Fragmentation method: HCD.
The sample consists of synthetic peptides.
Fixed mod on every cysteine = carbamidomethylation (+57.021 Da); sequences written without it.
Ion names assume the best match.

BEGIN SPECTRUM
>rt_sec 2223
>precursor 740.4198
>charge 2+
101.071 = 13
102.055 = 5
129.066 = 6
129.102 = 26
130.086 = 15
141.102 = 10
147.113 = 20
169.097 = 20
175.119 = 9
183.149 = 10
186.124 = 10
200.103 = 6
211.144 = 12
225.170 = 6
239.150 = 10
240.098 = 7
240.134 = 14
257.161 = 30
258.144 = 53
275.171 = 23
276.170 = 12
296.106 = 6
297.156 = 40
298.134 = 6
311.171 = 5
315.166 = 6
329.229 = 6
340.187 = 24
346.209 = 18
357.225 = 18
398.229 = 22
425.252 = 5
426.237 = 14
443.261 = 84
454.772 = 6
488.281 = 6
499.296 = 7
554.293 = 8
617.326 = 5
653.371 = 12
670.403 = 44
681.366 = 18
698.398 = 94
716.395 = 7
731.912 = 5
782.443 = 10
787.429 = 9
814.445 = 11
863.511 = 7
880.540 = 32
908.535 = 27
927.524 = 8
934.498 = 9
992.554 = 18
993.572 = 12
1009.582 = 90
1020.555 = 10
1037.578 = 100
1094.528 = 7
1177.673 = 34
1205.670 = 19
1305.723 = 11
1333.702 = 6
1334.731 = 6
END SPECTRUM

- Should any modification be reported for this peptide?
  No modification to report.

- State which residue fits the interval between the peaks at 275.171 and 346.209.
  The match is alanine (A): gap 71.038, residue mass 71.037.

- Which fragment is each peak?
  147.113 [y1+ +K], 275.171 [y2+ +Q], 346.209 [y3+ +A], 443.261 [y4+ +P], 782.443 [y7+ +PLE], 357.225 [b3+ +RLS], 698.398 [b6+ +PPF], 398.229 [b7++ +P], 908.535 [b8+ +L], 454.772 [b8++], 1037.578 [b9+ +E], 1205.670 [b11+ +PA], 129.102 [y1-H2O+], 130.086 [y1-NH3+], 257.161 [y2-H2O+], 258.144 [y2-NH3+], 425.252 [y4-H2O+], 426.237 [y4-NH3+], 554.293 [y5-H2O+], 1305.723 [y12-H2O+], 681.366 [b6-NH3+], 1020.555 [b9-NH3+], 329.229 [a3+], 670.403 [a6+], 880.540 [a8+], 1009.582 [a9+], 1177.673 [a11+], 731.912 [precursor-NH3++], 141.102 [internal PA-CO], 169.097 [internal PA], 183.149 [internal PL-CO], 200.103 [internal AQ], 211.144 [internal PL], 297.156 [internal PAQ], 340.187 [internal PLE], 101.071 [Imm-Q], 102.055 [Imm-E]

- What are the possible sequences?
  RLSPPFPLEPAQK
Conf.: very strong, 99%
Close rivals: nothing close